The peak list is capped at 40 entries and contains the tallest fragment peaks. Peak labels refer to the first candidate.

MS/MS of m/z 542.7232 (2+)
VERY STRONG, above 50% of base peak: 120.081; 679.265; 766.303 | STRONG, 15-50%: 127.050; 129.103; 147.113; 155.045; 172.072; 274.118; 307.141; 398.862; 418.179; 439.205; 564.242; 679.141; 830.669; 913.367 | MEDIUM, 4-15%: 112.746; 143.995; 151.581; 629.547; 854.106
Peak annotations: 147.11 y1 +K | 307.14 y2 +C(+57.02) | 564.24 y4 +EQ | 679.27 y5 +D | 766.30 y6 +S | 913.37 y7 +F | 172.07 b2 +GN | 129.10 y1-H2O | 418.18 y3-NH3 | 155.05 b2-NH3 | 120.08 immonium F
Putative IDs: {"GNFSDEQC(+57.02)K": "secure"}
Modified residues: carbamidomethylation on C8
Formula: C43H65N13O18S
Monoisotopic mass: 1083.4291 Da
Backbone bonds with an ion: 6 of 8
Source protein: Uncharacterized protein YLR283W, mitochondrial (YLR283W, Q05867)
Protein's organism: Saccharomyces cerevisiae
Order taken from the database: G1-N2, E6-Q7

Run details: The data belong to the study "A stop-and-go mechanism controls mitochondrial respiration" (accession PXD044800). Sample organism: Saccharomyces cerevisiae. The sample: material: mitochondria. Digestion protease: trypsin. Mass spectrometer: Orbitrap Exploris 480.